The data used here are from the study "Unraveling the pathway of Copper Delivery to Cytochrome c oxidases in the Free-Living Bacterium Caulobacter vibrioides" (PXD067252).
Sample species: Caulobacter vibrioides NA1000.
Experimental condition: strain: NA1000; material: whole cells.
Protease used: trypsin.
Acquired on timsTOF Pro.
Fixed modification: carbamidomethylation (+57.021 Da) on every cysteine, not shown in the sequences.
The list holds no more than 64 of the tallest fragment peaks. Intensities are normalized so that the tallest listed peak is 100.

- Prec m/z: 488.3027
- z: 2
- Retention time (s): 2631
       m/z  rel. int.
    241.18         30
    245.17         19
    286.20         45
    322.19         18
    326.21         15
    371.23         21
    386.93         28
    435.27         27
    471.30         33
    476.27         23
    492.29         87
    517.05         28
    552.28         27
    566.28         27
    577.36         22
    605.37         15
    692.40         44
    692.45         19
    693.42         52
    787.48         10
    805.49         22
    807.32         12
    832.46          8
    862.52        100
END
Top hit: LGLSLGLFR [0.99]
Chemical formula: C46H78N12O11
Calculated mass: 974.5913 Da
Precursor mass error: -0.5 ppm
Cleavages seen: 7 of 8
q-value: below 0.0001
Protein: TonB-dependent receptor (CCNA_00700, A0A0H3C632)
Protein's organism: Caulobacter vibrioides
Observed mass: 974.591 Da
Order not fixed by the main ion series: F8-R9
Assigned peaks: 322.19: y2; 371.23: b4; 435.27: y3; 492.29: y4; 605.37: y5; 692.40: y6; 787.48: y7-H2O; 805.49: y7; 862.52: y8